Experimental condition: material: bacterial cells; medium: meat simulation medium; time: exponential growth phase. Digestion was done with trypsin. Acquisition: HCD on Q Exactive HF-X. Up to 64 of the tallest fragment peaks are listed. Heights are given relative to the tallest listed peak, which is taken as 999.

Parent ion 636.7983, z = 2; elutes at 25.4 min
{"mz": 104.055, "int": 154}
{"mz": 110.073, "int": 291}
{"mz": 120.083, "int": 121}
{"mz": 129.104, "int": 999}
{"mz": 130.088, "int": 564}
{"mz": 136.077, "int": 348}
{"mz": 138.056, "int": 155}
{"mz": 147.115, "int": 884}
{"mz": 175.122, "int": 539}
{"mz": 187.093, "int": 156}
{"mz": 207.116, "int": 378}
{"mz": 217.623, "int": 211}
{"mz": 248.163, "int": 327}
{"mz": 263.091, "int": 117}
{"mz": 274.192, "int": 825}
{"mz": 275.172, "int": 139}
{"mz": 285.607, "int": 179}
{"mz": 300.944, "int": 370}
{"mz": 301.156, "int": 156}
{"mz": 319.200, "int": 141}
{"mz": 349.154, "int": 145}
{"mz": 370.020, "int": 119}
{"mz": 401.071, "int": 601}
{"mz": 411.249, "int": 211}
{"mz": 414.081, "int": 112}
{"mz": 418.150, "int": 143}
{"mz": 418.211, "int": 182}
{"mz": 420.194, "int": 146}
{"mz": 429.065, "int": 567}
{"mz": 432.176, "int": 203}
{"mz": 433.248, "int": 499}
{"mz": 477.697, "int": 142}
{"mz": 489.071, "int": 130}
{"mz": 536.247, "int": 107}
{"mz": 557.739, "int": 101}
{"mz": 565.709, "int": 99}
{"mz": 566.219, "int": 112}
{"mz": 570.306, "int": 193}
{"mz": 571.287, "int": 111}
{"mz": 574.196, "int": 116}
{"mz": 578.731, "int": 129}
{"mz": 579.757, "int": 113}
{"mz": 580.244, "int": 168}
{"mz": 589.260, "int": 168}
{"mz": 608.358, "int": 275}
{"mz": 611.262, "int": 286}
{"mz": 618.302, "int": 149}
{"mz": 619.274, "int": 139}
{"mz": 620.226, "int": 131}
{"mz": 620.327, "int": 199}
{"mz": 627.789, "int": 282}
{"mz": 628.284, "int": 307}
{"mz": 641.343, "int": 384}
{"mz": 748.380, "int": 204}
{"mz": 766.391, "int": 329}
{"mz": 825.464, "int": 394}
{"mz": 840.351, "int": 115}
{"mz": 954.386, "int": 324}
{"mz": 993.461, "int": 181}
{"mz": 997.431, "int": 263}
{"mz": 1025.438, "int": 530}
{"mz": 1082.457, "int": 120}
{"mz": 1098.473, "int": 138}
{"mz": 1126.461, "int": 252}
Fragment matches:
147.12	y(1)
248.16	y(2)
319.20	y(3)
433.25	y(4)
571.29	y(9) 2+
263.09	b(2)
840.35	b(6)
954.39	b(7)
477.70	b(7) 2+
1025.44	b(8)
1126.46	b(9)
129.10	y(1)-H2O
130.09	y(1)-NH3
993.46	y(8)-NH3
997.43	a(8)
627.79	precursor-H2O 2+
628.28	precursor-NH3 2+
104.06	imm M
136.08	imm Y
Top hit: MMYREENATK [99%]
Modified residues: none
Elemental formula: C52H85N15O18S2
Precursor mass error: +14.3 ppm
Matched intensity: 39%
Organism: Carnobacterium maltaromaticum
Observed mass: 1271.582 Da
Order not fixed by the main ion series: Y3-E6